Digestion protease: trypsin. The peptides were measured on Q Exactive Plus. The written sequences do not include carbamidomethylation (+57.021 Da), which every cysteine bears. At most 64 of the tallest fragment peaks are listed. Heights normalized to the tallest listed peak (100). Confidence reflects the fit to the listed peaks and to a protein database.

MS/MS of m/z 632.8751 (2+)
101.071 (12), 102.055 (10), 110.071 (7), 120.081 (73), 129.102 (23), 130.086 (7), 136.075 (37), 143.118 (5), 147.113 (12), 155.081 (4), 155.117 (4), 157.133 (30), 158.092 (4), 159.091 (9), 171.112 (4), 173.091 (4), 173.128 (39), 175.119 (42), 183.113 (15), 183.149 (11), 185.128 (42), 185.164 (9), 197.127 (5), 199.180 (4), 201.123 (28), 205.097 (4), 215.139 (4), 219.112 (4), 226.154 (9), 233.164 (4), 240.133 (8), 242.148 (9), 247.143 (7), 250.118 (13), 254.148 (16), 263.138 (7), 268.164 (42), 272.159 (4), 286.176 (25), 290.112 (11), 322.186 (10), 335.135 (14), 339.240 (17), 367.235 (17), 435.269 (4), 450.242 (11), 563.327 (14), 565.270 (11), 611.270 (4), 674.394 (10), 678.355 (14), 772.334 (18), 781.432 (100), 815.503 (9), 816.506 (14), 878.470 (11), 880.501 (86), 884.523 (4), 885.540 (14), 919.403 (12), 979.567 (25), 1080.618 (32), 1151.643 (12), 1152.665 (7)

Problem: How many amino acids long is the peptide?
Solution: Length: 11 residues.

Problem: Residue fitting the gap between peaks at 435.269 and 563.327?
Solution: The gap equals 128.058 and corresponds to glutamine (Q), which has a residue mass of 128.059.

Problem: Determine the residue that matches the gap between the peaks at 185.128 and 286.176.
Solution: Gap: 101.048 | Match: threonine (T) | Residue mass: 101.048

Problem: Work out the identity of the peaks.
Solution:
- 175.119: y1
- 322.186: y2
- 435.269: y3
- 563.327: y4
- 781.432: y6
- 880.501: y7
- 979.567: y8
- 1080.618: y9
- 1151.643: y10
- 185.128: b2
- 286.176: b3
- 158.092: y1-NH3
- 268.164: b3-H2O
- 367.235: b4-H2O
- 157.133: a2
- 155.081: internal AT-H2O
- 173.091: internal AT
- 173.128: internal TV-CO
- 183.113: internal TV-H2O
- 201.123: internal TV
- 219.112: internal FA
- 242.148: internal QL
- 247.143: internal VF
- 254.148: internal ATV-H2O
- 272.159: internal ATV
- 101.071: imm. Q
- 120.081: imm. F

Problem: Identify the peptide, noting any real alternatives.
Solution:
  IATVVFAQLFR (99%)

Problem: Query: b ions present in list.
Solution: b2 and b3.

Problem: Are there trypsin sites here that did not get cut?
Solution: Count: 0.